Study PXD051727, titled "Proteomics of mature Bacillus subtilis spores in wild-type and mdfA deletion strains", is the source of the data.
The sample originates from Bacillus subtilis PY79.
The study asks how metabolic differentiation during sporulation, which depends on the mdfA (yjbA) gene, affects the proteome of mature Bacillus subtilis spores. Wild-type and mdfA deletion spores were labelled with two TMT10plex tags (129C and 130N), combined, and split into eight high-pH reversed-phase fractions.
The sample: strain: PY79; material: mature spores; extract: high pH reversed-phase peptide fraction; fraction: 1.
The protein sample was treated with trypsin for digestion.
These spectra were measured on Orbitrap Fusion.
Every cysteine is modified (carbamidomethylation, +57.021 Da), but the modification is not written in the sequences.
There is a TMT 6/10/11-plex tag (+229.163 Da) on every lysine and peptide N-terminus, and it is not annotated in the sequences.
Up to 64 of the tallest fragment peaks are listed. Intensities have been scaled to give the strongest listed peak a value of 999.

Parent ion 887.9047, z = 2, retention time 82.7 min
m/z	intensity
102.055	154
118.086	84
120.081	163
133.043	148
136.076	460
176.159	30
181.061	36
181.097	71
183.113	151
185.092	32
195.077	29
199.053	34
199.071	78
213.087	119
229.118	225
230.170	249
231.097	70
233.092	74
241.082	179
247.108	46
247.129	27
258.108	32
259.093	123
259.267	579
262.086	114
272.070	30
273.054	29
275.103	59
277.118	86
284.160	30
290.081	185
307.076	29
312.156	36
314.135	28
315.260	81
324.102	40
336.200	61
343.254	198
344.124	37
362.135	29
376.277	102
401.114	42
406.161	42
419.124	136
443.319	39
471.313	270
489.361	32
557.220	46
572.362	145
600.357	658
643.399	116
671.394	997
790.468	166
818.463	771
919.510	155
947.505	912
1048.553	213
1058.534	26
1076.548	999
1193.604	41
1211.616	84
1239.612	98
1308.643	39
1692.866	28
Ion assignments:
y1 +V: 118.086
y2 +E: 247.129
b1 +L: 343.254
b2 +Q: 471.313
b3 +E: 600.357
b4 +A: 671.394
b5 +F: 818.463
b6 +E: 947.505
b7 +E: 1076.548
b8 +Y: 1239.612
y2-H2O: 229.118
b7-H2O: 1058.534
a1: 315.260
a2: 443.319
a3: 572.362
a4: 643.399
a5: 790.468
a6: 919.510
a7: 1048.553
a8: 1211.616
internal-EE-CO: 231.097
internal-EE-H2O: 241.082
internal-QE: 258.108
internal-EE: 259.093
internal-CE-CO: 262.086
internal-CE-H2O: 272.070
internal-FE: 277.118
internal-CE: 290.081
internal-YC: 324.102
internal-CEE-H2O: 401.114
internal-FEE: 406.161
internal-CEE: 419.124
E immonium: 102.055
F immonium: 120.081
C(cam) immonium: 133.043
Y immonium: 136.076
intact tag: 230.170
Matches:
* LQEAFEEYCEEV (confidence 99%)
Modified residues: only the fixed ones; Chemical formula: C75[13C]4H116N15[15N]O28S; Monoisotopic mass: 1773.7970 Da; Bond coverage: 10 of 11; Species: Bacillus subtilis